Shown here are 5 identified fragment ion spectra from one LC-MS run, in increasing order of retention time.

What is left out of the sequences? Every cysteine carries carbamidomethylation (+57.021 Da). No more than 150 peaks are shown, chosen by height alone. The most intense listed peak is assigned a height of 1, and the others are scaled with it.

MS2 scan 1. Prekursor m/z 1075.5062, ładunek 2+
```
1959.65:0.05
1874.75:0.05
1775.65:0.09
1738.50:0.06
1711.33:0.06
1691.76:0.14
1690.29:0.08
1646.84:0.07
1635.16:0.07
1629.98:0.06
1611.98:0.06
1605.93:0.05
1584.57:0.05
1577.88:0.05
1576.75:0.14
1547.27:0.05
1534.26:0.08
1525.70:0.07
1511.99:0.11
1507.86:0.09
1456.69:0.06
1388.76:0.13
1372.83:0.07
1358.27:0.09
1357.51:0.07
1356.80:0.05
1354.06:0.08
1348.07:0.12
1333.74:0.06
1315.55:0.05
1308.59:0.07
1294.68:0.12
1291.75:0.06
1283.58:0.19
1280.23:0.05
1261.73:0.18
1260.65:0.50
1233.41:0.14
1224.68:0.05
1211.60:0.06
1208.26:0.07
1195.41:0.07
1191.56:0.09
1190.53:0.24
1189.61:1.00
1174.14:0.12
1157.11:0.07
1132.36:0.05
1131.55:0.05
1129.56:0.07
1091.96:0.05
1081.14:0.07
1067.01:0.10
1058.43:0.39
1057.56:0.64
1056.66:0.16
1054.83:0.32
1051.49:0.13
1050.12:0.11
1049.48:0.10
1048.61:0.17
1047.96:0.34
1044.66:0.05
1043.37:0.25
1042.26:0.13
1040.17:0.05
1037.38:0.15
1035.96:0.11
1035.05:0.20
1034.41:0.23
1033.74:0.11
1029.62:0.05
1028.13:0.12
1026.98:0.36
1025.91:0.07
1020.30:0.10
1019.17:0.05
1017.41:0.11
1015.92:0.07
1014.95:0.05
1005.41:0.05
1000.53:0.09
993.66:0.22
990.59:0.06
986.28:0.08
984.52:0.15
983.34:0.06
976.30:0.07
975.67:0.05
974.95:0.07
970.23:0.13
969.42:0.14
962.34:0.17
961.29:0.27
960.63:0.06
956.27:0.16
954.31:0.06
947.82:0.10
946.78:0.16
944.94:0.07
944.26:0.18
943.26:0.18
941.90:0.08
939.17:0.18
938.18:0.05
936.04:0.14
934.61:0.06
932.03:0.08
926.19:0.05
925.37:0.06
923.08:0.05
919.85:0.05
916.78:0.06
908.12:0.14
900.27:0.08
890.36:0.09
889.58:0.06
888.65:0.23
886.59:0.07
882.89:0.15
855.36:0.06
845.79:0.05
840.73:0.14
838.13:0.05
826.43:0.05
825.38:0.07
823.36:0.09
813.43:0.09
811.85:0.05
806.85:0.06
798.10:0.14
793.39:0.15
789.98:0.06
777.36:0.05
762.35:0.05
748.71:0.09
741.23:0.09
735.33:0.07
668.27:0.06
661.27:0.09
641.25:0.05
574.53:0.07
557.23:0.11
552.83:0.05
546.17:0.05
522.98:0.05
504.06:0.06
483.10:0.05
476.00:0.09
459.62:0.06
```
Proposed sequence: ANCIDSTQAPEAVFAAEVEK
Confidence: high
Peak identities: {"793.39": "y7", "1189.61": "y11", "1260.65": "y12", "1388.76": "y13", "1576.75": "y15", "1691.76": "y16", "661.27": "b6", "762.35": "b7", "890.36": "b8", "961.29": "b9", "1357.51": "b13", "1646.84": "b16", "1775.65": "b17", "1874.75": "b18", "557.23": "b5-NH3", "943.26": "b9-H2O", "546.17": "a5", "962.34": "b9 iso1", "1190.53": "y11 iso1", "1261.73": "y12 iso1", "1577.88": "y15 iso1"}

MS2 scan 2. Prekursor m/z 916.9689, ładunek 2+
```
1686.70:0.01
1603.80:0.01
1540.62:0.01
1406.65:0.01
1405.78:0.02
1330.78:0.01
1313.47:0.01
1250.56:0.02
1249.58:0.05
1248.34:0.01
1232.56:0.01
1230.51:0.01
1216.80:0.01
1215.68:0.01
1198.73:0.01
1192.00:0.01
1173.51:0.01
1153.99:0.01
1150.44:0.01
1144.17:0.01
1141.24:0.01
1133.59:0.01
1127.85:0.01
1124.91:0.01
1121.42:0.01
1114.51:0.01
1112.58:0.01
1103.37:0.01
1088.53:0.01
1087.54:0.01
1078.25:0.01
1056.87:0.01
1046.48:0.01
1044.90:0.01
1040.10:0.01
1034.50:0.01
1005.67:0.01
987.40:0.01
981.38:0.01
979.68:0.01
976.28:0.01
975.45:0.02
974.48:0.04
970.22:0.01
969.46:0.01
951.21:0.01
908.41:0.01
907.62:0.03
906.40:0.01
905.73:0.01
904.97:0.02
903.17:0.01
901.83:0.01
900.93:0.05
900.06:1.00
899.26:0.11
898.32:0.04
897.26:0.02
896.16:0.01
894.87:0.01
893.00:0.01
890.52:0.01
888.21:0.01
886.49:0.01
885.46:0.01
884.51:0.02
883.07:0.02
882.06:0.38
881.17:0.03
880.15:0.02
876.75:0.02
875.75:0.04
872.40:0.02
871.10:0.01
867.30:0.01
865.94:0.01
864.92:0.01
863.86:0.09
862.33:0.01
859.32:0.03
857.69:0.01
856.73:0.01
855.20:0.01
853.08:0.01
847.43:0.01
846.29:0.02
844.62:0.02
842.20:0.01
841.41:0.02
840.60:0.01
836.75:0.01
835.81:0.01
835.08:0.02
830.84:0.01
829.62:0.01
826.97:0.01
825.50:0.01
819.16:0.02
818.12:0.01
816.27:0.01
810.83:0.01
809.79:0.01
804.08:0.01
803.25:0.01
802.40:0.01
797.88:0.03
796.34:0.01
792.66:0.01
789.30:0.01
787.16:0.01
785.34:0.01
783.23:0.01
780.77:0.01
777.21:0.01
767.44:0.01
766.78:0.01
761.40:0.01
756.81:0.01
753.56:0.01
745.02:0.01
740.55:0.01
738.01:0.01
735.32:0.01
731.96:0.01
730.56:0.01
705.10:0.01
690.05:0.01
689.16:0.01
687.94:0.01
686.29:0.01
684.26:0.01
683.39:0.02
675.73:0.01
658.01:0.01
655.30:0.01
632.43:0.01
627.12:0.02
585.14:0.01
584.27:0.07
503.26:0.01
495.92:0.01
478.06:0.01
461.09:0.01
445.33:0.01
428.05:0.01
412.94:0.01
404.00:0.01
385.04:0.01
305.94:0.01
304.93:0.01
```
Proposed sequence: AGQFVDQLGAYVRPTPN
Confidence: high
Peak identities: {"584.27": "y5", "846.29": "y7", "974.48": "y9", "859.32": "b8", "1249.58": "b12", "1405.78": "b13", "898.32": "b9-H2O", "899.26": "b9-NH3", "585.14": "y5 iso1", "847.43": "y7 iso1", "975.45": "y9 iso1", "1250.56": "b12 iso1", "1406.65": "b13 iso1"}

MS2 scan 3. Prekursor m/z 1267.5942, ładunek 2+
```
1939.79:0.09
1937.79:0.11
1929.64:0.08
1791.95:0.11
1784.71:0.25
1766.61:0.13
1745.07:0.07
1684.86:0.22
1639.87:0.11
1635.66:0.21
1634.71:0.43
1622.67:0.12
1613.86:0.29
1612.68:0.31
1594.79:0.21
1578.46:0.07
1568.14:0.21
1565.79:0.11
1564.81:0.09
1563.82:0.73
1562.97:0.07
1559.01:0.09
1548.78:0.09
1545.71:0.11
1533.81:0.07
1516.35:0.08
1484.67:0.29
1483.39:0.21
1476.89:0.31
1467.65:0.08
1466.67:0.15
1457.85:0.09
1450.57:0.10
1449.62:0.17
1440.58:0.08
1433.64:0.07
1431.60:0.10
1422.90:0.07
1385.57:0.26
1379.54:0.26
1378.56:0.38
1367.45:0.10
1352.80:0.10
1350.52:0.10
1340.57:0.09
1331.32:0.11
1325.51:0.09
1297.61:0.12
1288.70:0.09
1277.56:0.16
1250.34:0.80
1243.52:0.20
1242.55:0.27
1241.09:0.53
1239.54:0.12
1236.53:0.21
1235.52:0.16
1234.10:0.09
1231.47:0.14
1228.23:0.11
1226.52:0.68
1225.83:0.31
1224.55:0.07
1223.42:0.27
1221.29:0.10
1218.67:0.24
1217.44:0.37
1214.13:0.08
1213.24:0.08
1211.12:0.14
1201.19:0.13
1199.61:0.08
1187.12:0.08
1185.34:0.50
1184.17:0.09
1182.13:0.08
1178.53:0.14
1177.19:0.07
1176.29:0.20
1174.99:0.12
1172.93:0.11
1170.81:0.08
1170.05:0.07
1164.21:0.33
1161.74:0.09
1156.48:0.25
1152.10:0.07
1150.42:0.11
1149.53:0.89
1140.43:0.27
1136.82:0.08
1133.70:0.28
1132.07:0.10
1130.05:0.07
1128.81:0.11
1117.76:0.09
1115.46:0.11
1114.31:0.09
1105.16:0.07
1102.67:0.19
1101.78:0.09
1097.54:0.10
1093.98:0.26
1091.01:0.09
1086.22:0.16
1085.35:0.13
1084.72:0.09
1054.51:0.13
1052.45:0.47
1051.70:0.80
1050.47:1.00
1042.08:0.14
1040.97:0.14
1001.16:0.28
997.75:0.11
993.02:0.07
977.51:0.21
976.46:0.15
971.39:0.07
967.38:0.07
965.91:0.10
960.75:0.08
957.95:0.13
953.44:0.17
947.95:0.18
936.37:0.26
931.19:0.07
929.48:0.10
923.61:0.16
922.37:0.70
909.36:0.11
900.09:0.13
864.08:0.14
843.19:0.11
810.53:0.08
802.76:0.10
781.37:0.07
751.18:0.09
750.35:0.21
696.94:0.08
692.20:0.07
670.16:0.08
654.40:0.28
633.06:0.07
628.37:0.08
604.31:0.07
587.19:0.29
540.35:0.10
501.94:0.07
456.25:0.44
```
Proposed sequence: AGDSTPEELANATQVQGDYMPIAR
Confidence: high
Peak identities: {"456.25": "y4", "587.19": "y5", "750.35": "y6", "922.37": "y8", "1050.47": "y9", "1149.53": "y10", "1277.56": "y11", "1378.56": "y12", "1449.62": "y13", "1563.82": "y14", "1634.71": "y15", "1102.67": "y20++", "971.39": "b10", "1085.35": "b11", "1156.48": "b12", "1385.57": "b14", "1484.67": "b15", "1612.68": "b16", "1784.71": "b18", "1545.71": "y14-H2O", "953.44": "b10-H2O", "1239.54": "b13-H2O", "1466.67": "b15-H2O", "1594.79": "b16-H2O", "751.18": "y6 iso1", "1150.42": "y10 iso1", "1379.54": "y12 iso1", "1450.57": "y13 iso1", "1564.81": "y14 iso1", "1613.86": "b16 iso1", "1635.66": "y15 iso1"}

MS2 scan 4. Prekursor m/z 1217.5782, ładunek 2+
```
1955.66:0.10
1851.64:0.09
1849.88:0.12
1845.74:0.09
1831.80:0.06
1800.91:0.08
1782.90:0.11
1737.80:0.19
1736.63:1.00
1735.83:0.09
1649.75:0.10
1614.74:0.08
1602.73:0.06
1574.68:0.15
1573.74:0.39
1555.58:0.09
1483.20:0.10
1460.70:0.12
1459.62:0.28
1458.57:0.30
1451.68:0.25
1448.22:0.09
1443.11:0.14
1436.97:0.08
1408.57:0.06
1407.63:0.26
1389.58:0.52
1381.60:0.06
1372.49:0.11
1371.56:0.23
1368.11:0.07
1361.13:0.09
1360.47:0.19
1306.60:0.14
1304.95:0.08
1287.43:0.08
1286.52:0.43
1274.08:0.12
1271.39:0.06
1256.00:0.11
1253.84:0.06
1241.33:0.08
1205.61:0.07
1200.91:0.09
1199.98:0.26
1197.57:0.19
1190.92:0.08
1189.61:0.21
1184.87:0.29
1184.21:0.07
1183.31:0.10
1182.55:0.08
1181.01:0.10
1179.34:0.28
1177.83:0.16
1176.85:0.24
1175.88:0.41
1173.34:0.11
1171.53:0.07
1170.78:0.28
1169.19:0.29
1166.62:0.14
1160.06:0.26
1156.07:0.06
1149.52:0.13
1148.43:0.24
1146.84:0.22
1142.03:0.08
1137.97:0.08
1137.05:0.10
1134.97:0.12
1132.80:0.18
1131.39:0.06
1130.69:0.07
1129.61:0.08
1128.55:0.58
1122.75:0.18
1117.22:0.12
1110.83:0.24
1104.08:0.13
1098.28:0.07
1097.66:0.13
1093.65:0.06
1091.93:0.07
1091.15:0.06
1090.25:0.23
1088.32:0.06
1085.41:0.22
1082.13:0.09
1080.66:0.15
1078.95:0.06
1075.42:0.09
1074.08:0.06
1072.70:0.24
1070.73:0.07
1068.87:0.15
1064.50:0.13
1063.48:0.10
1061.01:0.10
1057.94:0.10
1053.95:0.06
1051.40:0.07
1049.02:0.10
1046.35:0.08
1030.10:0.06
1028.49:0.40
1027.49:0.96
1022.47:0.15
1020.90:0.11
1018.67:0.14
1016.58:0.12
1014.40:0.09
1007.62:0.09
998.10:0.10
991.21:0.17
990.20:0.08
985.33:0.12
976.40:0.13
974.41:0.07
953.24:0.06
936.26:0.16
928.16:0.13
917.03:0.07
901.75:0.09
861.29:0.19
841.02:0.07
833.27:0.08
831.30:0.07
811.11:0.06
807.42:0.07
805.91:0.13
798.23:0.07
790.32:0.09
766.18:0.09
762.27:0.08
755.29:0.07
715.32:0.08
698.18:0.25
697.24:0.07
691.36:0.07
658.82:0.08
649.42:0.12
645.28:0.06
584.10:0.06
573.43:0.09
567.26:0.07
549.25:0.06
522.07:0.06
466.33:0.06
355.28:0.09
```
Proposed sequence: LDQLDIYDGDASTPVEETVEPK
Confidence: fairly high
Peak identities: {"573.43": "y5", "831.30": "y7", "1027.49": "y9", "1128.55": "y10", "1286.52": "y12", "1458.57": "y14", "1573.74": "y15", "1736.63": "y16", "1849.88": "y17", "698.18": "b6", "861.29": "b7", "976.40": "b8", "1148.43": "b10", "1306.60": "b12", "1407.63": "b13", "1831.80": "y17-H2O", "567.26": "b5-H2O", "1131.39": "b10-NH3", "1389.58": "b13-H2O", "833.27": "a7", "1028.49": "y9 iso1", "1129.61": "y10 iso1", "1149.52": "b10 iso1", "1287.43": "y12 iso1", "1408.57": "b13 iso1", "1459.62": "y14 iso1", "1574.68": "y15 iso1", "1737.80": "y16 iso1"}

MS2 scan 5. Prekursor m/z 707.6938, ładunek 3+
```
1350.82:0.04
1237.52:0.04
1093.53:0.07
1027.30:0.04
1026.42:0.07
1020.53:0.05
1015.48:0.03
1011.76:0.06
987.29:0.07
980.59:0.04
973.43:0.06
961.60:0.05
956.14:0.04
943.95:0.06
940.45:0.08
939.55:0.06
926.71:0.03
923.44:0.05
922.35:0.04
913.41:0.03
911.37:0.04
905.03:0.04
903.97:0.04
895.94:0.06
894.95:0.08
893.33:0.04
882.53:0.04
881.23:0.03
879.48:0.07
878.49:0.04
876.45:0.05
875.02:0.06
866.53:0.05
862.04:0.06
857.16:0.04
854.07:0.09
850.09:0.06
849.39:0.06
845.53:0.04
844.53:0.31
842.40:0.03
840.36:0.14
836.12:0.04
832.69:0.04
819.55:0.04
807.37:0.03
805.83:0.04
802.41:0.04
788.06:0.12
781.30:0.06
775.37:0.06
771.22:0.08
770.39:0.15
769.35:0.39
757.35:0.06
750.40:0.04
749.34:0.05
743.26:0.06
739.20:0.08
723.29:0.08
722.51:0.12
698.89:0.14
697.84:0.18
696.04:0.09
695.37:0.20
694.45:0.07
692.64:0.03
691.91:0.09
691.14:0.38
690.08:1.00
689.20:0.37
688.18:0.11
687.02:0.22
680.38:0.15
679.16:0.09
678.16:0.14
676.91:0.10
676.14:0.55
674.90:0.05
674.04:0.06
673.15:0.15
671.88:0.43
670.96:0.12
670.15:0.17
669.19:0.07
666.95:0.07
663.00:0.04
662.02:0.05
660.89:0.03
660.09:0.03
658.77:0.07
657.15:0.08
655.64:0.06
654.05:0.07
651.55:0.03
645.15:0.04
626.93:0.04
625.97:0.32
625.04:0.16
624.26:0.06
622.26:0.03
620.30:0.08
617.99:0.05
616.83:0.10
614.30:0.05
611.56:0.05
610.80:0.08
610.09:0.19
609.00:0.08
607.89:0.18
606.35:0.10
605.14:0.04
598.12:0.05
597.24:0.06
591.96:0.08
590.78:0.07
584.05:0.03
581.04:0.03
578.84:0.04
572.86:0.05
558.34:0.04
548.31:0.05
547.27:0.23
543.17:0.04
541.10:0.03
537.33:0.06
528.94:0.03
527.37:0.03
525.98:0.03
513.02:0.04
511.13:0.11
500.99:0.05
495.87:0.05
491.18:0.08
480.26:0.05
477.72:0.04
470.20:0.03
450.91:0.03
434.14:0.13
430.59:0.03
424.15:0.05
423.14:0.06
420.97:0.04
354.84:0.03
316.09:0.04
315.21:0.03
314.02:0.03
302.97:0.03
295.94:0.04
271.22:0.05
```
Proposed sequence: VTITGTSEAIQAAEAMIMQR
Confidence: fairly high
Peak identities: {"434.14": "y3", "547.27": "y4", "678.16": "y5", "749.34": "y6", "1020.53": "y9", "854.07": "y16++", "973.43": "b10", "687.02": "b14++", "788.06": "b16++", "844.53": "b17++", "722.51": "b15++ or y13-H2O++", "548.31": "y4 iso1"}

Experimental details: The peptides come from proteins digested with trypsin. Fragmentation was done with CID. Expect fragment mass errors of up to 0.5 m/z.